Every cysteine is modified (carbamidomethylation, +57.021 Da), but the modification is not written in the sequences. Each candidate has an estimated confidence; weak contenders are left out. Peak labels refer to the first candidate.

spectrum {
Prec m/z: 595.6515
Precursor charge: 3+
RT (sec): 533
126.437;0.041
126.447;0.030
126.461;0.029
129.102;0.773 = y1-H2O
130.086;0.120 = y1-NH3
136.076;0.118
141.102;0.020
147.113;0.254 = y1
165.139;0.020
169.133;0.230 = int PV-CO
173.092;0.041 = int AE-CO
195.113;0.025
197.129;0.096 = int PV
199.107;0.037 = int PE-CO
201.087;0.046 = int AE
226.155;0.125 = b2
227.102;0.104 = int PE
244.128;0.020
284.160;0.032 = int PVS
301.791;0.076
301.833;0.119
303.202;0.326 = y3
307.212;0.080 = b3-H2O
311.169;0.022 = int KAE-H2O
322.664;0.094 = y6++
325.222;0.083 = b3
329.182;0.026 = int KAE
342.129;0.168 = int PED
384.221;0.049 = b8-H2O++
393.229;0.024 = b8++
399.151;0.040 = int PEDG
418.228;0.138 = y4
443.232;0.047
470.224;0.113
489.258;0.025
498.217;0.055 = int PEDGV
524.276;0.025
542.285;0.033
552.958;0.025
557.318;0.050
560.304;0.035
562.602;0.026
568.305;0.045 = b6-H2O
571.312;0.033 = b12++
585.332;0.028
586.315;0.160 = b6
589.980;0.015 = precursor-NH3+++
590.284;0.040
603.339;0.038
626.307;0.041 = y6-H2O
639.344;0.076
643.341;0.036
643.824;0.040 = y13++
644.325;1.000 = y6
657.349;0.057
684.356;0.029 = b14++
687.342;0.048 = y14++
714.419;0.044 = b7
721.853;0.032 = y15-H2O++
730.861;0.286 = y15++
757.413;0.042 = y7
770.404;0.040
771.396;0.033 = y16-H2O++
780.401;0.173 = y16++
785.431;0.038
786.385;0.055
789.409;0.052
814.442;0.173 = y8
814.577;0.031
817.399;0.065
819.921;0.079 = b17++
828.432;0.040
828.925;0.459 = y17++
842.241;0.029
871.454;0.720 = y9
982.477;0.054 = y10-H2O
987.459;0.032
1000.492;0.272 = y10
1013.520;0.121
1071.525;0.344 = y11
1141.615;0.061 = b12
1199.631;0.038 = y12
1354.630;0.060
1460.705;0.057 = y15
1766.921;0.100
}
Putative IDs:
- KPVSSSKAEGGLPEDGVK (0.99)
Modifications: none
Elemental formula: C76H129N21O28
Monoisotopic mass: 1783.9316 Da
Mass error: +0.6 ppm
Share of listed intensity explained: 80%
Bonds covered: 15 of 17
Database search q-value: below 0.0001
Species: Sordaria macrospora
Observed mass: 1783.933 Da
Order not fixed by the main ion series: P13-E14, G16-V17

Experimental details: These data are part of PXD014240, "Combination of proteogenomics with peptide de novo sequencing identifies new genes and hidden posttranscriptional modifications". Sampled organism(s): Sordaria macrospora. The sample: strain: R19027 (wild type); genotype: wild type; genome: PRJNA391581; material: mycelium; time: 7 days; medium: BMM liquid medium; method: trypsin digestion, pH 8. Proteins were subjected to digestion with trypsin.